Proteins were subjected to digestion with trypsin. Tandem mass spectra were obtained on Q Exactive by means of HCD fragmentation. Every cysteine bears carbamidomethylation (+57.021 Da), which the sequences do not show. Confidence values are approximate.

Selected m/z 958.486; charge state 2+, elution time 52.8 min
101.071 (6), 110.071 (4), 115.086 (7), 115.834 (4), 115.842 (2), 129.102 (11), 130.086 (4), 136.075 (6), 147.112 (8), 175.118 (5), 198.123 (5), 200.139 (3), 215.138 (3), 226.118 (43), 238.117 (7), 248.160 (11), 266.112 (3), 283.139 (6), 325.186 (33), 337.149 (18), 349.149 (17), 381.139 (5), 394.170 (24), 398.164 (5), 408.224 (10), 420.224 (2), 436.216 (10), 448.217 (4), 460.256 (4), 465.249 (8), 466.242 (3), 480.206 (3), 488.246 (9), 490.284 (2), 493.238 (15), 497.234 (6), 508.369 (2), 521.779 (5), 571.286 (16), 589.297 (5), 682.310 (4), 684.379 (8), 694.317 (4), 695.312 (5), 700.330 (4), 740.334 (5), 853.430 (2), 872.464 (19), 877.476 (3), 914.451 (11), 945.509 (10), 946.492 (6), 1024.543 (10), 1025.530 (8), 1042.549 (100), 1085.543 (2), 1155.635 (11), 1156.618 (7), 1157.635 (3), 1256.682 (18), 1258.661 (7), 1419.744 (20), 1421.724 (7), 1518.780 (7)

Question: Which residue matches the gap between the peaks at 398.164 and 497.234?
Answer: A difference of 99.070 is observed; it matches valine (V), residue mass 99.068.

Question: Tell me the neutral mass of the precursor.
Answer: 1914.957 Da. Working: subtract the proton mass 1.00728 from the m/z, then multiply by 2.

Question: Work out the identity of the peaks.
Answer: imm(Q) 101.07, y1-18 129.10, y1-17 130.09, imm(Y) 136.08, y1 147.11, internal-PQ-28 198.12, internal-TL 215.14, internal-PQ 226.12, y2 248.16, internal-PQV 325.19, b3-17 381.14, b3 398.16, b4-17 480.21, internal-PQVY 488.25, y4 490.28, b4 497.23, y9^2+ 521.78, internal-PQVYT 589.30, internal-PPSRDE 682.31, y15^2+ 872.46, y9-18 1024.54, y9-17 1025.53, y9 1042.55, y10 1155.64, y11 1256.68, y12 1419.74

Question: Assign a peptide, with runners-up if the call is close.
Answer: [Carbamyl]-EPQVYTLPPSRDELTK - fairly confident, 90%